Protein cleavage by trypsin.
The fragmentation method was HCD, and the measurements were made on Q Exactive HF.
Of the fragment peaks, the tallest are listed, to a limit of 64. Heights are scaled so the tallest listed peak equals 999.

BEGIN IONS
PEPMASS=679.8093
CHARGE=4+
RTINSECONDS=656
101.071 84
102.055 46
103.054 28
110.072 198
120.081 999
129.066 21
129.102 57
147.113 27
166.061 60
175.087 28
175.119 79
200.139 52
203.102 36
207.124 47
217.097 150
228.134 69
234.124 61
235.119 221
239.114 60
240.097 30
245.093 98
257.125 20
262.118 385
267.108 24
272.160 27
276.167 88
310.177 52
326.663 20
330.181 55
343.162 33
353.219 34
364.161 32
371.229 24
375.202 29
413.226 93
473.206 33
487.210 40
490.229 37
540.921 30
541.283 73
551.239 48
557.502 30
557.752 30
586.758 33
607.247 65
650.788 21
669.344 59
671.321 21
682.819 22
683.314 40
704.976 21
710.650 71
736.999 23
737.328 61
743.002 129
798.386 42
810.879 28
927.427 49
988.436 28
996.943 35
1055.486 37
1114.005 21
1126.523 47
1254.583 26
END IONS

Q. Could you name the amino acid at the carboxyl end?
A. Arginine (R).

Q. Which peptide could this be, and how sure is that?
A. FNLDPHEQDTHQQAQEEQQHTR
How sure: 99%

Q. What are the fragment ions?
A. immonium F = 120.081; b2 = 262.118; int. PH = 235.119; immonium H = 110.072; y18+++ = 743.002; b2-NH3 = 245.093; y3 = 413.226; y2 = 276.167; immonium Q = 101.071; y1 = 175.119; y4 = 541.283; y17+++ = 710.650; int. NL = 228.134; int. PHEQD = 607.247; a2 = 234.124; int. TH = 239.114; y5 = 669.344; int. NL-CO = 200.139; y7 = 927.427; int. PH-CO = 207.124; y9 = 1126.523; immonium E = 102.055; y6 = 798.386; y11-NH3++ = 683.314; y8 = 1055.486; b4 = 490.229; y16++ = 996.943; int. NLD = 343.162; b4-NH3 = 473.206; int. PHE = 364.161; y13+++ = 540.921; b3 = 375.202; y13++ = 810.879; y16-NH3++ = 988.436; y10 = 1254.583; int. HE = 267.108; y11-H2O++ = 682.819; y18++ = 1114.005; y5-NH3++ = 326.663; int. QQ = 257.125

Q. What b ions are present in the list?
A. b2, b3 and b4.

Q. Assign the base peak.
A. The ion at m/z 120.081 is immonium F, corresponding to the immonium ion of phenylalanine.

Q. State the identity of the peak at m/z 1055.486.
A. mz=1055.486; ion=y8; description=the last 8 residues (QEEQQHTR), charge 1+

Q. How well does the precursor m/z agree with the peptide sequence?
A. The mass error is +2.2 ppm, as the calculated m/z is 679.8078.